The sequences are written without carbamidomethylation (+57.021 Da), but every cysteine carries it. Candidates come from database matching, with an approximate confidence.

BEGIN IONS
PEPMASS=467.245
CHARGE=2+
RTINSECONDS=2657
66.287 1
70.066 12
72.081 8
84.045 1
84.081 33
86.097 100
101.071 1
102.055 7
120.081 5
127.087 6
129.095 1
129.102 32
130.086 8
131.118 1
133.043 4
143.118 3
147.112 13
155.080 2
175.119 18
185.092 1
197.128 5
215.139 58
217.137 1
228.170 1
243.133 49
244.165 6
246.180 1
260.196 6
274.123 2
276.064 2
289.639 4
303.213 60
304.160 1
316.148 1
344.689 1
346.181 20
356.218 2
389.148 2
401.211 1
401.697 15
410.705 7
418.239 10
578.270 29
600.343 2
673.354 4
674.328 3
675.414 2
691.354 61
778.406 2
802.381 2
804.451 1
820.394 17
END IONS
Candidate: LELCDKR
Certainty: secure, 99%
Chemical formula: C38H68N12O13S
Theoretical neutral mass: 932.4750 Da
Matched intensity: 79%
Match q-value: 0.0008
Stretches of unproven order: none
Annotation:
* 175.119 = y1
* 303.213 = y2
* 418.239 = y3
* 578.270 = y4
* 289.639 = y4^2+
* 691.354 = y5
* 346.181 = y5^2+
* 820.394 = y6
* 410.705 = y6^2+
* 243.133 = b2
* 356.218 = b3
* 401.211 = y3-17
* 674.328 = y5-17
* 802.381 = y6-18
* 401.697 = y6-18^2+
* 215.139 = a2
* 274.123 = internal LC
* 276.064 = internal CD
* 389.148 = internal LCD
* 84.045 = imm(E-18)
* 84.081 = imm(K-17)
* 86.097 = imm(L/I)
* 102.055 = imm(E)
* 133.043 = imm(C(cam))

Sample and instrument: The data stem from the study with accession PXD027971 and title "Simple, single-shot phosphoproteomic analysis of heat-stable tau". The study's record names Macaca mulatta and Rattus norvegicus. The sample: material: dorsolateral prefrontal cortex; time: 19.5 years of age; age group: aged, low tau phosphorylation; extract: heat-stable fraction, total lysate (unenriched). Protease: trypsin. Data were collected on Q Exactive.